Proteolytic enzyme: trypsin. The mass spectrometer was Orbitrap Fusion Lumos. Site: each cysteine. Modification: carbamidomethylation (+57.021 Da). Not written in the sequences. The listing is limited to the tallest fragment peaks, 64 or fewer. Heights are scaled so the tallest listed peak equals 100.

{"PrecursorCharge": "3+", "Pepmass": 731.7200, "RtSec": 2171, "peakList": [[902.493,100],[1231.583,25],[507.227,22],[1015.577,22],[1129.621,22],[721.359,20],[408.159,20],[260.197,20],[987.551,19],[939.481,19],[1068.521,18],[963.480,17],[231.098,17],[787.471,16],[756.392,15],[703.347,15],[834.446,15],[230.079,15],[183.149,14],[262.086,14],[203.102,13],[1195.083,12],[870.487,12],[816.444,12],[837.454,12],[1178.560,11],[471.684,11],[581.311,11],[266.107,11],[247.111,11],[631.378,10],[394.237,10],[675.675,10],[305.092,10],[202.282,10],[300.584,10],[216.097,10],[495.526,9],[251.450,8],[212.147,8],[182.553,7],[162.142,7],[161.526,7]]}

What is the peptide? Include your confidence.
LPYM[+15.9949]VTLETNLN[+0.9840]GVKNEIK, probability 95%

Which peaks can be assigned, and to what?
{"183.149": "a2", "203.102": "int(ET-28)", "216.097": "int(TN)", "231.098": "int(ET)", "247.111": "int(M[+15.9949]V)", "260.197": "y2", "394.237": "y7^2+", "408.159": "int(PYM[+15.9949])", "507.227": "int(PYM[+15.9949]V)", "631.378": "y5", "703.347": "b6-18", "721.359": "b6", "787.471": "y7", "834.446": "b7", "902.493": "y8", "963.480": "b8", "1015.577": "y9", "1129.621": "y10"}

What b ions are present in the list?
b6, b7 and b8.

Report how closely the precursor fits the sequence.
The expected m/z is 731.7206, making the error -0.8 ppm.